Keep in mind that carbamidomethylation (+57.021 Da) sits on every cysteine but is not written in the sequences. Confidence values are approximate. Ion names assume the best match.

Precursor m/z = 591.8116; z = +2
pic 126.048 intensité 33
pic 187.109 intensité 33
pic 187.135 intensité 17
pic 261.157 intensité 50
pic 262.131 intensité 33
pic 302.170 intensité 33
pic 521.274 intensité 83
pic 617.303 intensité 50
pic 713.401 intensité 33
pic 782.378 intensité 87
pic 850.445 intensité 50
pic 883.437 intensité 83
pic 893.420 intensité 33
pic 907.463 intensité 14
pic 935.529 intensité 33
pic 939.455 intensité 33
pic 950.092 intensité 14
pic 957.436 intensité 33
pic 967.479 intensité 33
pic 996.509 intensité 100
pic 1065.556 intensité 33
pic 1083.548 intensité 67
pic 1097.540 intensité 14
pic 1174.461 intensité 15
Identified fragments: 187.109 = b2+, 261.157 = y3+, 302.170 = internal-SLT, 521.274 = y5+, 782.378 = y7+, 883.437 = y8+, 996.509 = y9+, 1065.556 = y10-H2O+, 1083.548 = y10+
Plausible peptides:
1) VSLTFNPYGGK - 0.99
PTMs: none
Calculated monoisotopic mass: 1181.6081 Da
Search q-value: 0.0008
Protein's organism: Cicer arietinum
Measured neutral mass: 1181.609 Da

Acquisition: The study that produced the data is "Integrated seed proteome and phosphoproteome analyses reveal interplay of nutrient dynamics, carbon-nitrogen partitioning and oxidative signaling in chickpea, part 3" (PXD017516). Organism: Cicer arietinum. Phosphoproteome study of chickpea seeds across three sequential developmental phases (nutrient synthesis, accumulation and utilization), spanning the photoheterotrophic developing seed to mature and germinating seeds. TiO2-enriched phosphopeptides from each phase were analysed in triplicate. Protease for the digest: trypsin. The spectra were recorded on TripleTOF 6600.